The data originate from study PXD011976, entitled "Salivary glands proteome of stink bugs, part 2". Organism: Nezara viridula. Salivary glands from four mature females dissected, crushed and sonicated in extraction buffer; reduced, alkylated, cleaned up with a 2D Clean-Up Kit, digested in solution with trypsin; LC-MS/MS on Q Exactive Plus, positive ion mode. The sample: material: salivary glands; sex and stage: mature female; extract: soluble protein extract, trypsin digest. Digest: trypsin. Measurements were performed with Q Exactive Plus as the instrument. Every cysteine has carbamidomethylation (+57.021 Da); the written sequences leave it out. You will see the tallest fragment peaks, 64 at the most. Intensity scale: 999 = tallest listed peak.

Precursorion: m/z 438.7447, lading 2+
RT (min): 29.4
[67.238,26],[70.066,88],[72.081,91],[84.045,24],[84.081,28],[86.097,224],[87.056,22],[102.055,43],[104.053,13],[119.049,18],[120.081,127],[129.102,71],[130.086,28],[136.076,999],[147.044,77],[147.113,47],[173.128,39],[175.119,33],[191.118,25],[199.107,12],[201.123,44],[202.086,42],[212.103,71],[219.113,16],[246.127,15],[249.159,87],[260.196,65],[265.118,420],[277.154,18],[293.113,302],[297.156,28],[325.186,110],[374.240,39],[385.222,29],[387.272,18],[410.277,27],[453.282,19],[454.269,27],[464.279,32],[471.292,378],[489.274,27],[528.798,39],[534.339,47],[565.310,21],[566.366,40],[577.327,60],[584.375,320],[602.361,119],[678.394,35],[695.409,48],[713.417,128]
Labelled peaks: y1 +K 147.113, y2 +L 260.196, y3 +N 374.240, y4 +P 471.292, y5 +L 584.375, y6 +E 713.417, b2 +YE 293.113, y1-H2O 129.102, y1-NH3 130.086, y4-H2O 453.282, y4-NH3 454.269, y6-H2O 695.409, a2 265.118, internal PN 212.103, internal LPN 325.186, immonium P 70.066, immonium E-H2O 84.045, immonium K-NH3 84.081, immonium L/I 86.097, immonium N 87.056, immonium E 102.055, immonium Y 136.076
Peptide candidates:
  YELPNLK, 99%
Elemental formula: C41H65N9O12
Mass error: -0.5 ppm
Matched intensity: 74%
Bond coverage: 6 of 6
Protein match: CDK5RAP3-like protein (NEZAVI_LOCUS3026, A0A9P0E794)
Position in protein: 122-128
Order not fixed by the main ion series: none